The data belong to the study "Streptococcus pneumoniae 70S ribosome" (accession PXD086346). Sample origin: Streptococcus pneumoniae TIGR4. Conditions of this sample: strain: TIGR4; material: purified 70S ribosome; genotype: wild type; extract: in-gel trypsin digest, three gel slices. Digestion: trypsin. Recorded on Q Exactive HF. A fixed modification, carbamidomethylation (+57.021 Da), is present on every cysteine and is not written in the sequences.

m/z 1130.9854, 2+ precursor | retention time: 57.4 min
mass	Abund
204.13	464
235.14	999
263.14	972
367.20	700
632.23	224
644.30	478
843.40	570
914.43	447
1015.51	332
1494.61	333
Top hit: VYMSNGNYGMQTAAENYYGK, probability 60%
Peak labels: y2 +GK 204.13 | y3 +Y 367.20 | y5 +NY 644.30 | b2 +VY 263.14 | a2 235.14